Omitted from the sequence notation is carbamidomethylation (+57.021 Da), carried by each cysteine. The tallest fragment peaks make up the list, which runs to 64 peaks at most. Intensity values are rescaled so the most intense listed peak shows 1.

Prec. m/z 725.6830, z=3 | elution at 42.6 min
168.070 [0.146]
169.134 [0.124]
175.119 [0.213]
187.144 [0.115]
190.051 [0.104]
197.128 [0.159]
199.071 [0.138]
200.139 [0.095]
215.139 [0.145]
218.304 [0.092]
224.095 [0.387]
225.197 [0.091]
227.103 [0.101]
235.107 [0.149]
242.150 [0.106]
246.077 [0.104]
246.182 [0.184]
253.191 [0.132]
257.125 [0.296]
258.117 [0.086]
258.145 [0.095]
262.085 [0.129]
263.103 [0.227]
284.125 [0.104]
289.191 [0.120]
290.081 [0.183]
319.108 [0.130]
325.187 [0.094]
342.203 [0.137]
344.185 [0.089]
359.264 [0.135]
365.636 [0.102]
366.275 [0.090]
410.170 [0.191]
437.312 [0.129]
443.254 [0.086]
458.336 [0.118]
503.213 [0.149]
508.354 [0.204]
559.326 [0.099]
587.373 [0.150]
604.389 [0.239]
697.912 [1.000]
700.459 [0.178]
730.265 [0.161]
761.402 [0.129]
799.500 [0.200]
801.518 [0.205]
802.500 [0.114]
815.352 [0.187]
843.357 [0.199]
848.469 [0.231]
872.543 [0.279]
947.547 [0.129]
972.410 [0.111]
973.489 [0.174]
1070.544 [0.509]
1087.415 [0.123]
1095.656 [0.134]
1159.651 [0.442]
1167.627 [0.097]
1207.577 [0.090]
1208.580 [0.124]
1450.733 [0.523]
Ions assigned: 246.182 -> y2 +VK, 359.264 -> y3 +I, 458.336 -> y4 +V, 587.373 -> y5 +E, 700.459 -> y6 +L, 801.518 -> y7 +T, 872.543 -> y8 +A, 290.081 -> b2 +CE, 730.265 -> b6, 365.636 -> b6++, 843.357 -> b7 +I, 972.410 -> b8 +E, 1087.415 -> b9 +D, 262.085 -> a2, 815.352 -> a7
Peptide: CEVM[+15.9949]HGIEDSEATLEVIVK (confident)
Theoretical neutral mass: 2174.0235 Da; Explained intensity: 22%; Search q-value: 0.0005; Protein match: Aggrecan core protein (Acan, Q61282); Precursor neutral mass: 2174.027 Da

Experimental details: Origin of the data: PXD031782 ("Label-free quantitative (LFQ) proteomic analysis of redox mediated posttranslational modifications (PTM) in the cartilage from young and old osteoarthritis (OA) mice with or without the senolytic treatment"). organism=Mus musculus. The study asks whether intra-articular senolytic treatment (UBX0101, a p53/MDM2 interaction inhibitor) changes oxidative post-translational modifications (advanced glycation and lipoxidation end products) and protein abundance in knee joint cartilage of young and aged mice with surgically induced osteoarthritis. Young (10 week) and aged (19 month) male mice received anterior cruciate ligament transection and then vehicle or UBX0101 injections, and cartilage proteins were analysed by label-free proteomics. Sample details: strain: C57BL/6; material: knee joint cartilage; health: osteoarthritis (anterior cruciate ligament transection). Peptides were produced with trypsin as the protease. What were the spectra measured on? Q Exactive HF.